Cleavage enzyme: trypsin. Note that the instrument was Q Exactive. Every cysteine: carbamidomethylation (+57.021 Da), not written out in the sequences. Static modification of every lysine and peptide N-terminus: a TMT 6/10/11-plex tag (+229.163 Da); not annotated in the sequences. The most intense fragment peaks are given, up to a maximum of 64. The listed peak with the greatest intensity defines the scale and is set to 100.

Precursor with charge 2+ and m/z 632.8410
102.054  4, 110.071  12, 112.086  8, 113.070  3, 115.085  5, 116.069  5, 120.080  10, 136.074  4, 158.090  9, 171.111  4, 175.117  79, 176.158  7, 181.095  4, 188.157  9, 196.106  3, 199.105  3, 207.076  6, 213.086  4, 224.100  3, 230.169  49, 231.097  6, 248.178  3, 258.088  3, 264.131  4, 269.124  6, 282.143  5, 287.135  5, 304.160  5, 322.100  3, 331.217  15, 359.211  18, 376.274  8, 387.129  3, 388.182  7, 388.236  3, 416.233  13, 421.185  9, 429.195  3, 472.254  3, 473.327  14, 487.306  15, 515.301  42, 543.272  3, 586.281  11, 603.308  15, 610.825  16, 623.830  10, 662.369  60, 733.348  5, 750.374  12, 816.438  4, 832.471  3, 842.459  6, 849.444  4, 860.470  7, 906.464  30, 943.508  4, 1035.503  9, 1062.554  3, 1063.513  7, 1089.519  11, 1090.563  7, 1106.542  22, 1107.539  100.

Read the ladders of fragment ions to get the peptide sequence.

Precursor (2+) at m/z 632.8410: neutral mass 1263.667 Da.

Start at 19.018 (water plus a proton) and follow the y series from the C-terminus:
y1 175.117: +156.099 = R
y2 304.160: +129.043 = E
y? 603.308: +299.148 = a gap that fits L/I + W (order open)
y? 750.374: +147.066 = F
y? 849.444: +99.070 = V
y? 906.464: +57.020 = G
Between the last y ion and the whole peptide (MH+): 358.21 = E with the terminal +229.16

b series (read from the N-terminus; start 1.007, a proton):
b1 359.211: +358.204 = E with the terminal +229.16
b2 416.233: +57.022 = G
b3 515.301: +99.068 = V
b4 662.369: +147.068 = F
b6 860.470: +198.101 = a gap that fits P + T (order open)
b8 1090.563: +230.093 = a gap that fits E + T, or M + V (order open)
From: last b ion; to: whole peptide (MH+ - H2O); difference: 156.10 = R

Given the precursor mass, the b ion at 860.470 and the y ion at 304.160 break bonds that are 101.05 apart: T

That gives EGVF[198.101]TER; these steps do not settle the rest.

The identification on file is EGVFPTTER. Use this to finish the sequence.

- PT: calculated 198.100, observed 198.101
The peptide's calculated mass is 1263.666 Da.

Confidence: confident
Identified fragments: 102.05 = imm(E), 112.09 = imm(R-NH3), 120.08 = imm(F), 158.09 = y1-NH3, 171.11 = int. PT-CO, 175.12 = y1, 181.10 = int. PT-H2O, 199.11 = int. PT, 213.09 = int. TE-H2O, 230.17 = cleaved tag, 231.10 = int. TE, 287.14 = y2-NH3, 304.16 = y2, 331.22 = a1, 359.21 = b1, 388.18 = y3-NH3, 388.24 = a2, 416.23 = b2, 429.20 = int. PTTE, 487.31 = a3, 515.30 = b3, 586.28 = y5-NH3, 603.31 = y5, 623.83 = precursor-H2O^2+, 662.37 = b4, 733.35 = y6-NH3, 750.37 = y6, 832.47 = a6, 842.46 = b6-H2O, 849.44 = y7, 860.47 = b6, 906.46 = y8, 943.51 = b7-H2O, 1090.56 = b8